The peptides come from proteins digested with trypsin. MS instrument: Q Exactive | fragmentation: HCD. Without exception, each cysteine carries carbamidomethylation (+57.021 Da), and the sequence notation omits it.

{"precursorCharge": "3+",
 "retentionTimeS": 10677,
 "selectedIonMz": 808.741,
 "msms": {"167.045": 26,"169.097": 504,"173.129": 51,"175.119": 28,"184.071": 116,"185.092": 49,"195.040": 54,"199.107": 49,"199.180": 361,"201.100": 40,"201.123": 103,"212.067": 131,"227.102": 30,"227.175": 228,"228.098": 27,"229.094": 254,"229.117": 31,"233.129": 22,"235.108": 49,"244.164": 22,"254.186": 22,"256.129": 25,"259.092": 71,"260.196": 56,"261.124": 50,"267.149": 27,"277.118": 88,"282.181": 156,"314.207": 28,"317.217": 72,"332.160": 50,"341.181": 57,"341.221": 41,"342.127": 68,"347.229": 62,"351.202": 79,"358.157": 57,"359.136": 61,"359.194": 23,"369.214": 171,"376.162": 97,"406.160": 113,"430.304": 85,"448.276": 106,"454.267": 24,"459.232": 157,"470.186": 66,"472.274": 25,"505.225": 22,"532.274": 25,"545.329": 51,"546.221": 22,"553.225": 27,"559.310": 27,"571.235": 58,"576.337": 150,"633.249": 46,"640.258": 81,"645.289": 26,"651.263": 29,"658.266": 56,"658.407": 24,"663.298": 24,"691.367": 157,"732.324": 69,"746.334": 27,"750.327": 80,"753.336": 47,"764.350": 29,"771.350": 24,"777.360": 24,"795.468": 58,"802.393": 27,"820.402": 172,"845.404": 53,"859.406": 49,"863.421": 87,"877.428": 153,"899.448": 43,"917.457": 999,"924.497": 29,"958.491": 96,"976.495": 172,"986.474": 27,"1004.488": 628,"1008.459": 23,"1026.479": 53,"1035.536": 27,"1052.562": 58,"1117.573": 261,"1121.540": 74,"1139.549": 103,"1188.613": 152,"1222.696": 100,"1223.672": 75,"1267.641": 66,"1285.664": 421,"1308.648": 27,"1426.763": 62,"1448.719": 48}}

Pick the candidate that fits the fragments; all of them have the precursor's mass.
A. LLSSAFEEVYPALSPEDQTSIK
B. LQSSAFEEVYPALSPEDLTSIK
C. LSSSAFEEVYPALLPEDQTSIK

A; LLSSAFEEVYPALSPEDQTSIK.

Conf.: 99%
Fragment annotation: y8 917.457, y9 1004.488, int(PA) 169.097, y12 1285.664, a2 199.180, y10 1117.573, b2 227.175, y7 820.402, b9 976.495, int(PALS) 369.214, y8^2 459.232, y6 691.367, int(PAL) 282.181, b8 877.428, y11 1188.613, y5 576.337, int(FEE) 406.160, y4 448.276, b10 1139.549, int(LS) 201.123, b9-H2O 958.491, int(FE) 277.118, b10-H2O 1121.540, int(EE) 259.092, int(PED) 342.127, y12-H2O 1267.641, int(PEDQ) 470.186, y3 347.229, int(PEDQT) 571.235, y2 260.196, int(PEDQTS) 658.266, int(LS-CO) 173.129, int(YPA) 332.160, int(YP) 261.124, int(SP) 185.092, int(PE-CO) 199.107, y13 1448.719, y8-H2O 899.448, int(EV) 229.117, int(PE) 227.102, b3 314.207, y7-H2O 802.393, y5-NH3 559.310, y9-H2O 986.474, b5 472.274, b5-H2O 454.267, int(LSSA) 359.194, int(YP-CO) 233.129, int(FEEV) 505.225